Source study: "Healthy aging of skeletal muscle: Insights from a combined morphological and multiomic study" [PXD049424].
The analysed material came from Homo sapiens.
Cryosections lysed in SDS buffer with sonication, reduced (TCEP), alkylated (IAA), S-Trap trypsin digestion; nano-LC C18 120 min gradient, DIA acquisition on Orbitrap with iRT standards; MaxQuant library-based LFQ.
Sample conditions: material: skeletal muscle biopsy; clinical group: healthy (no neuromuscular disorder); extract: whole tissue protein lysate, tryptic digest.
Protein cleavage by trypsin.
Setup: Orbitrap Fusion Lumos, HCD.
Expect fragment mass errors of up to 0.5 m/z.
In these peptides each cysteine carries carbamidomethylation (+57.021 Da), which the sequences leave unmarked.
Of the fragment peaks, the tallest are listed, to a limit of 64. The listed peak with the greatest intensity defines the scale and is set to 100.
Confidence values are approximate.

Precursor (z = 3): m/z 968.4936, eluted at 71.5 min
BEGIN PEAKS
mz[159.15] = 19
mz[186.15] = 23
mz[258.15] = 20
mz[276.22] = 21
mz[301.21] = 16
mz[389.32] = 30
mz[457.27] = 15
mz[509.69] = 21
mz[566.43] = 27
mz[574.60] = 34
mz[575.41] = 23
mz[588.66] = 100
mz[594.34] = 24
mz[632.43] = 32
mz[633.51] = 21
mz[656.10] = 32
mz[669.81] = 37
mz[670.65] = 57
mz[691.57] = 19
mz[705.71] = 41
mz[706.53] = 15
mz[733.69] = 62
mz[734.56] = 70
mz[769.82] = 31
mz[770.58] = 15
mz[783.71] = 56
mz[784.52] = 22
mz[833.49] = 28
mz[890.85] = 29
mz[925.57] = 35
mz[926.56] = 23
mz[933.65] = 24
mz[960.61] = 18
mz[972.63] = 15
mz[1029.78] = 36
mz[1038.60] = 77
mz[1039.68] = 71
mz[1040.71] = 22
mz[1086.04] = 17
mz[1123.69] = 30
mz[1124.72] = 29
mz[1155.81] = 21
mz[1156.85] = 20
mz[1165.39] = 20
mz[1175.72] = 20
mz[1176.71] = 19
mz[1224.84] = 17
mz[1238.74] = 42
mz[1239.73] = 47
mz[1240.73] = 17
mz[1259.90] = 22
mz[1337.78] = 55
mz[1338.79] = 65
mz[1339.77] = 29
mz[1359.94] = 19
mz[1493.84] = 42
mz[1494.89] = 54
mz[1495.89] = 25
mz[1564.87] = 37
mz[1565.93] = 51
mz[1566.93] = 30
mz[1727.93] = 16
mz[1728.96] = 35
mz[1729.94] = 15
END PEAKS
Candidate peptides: none found
Neutral mass: 2902.459 Da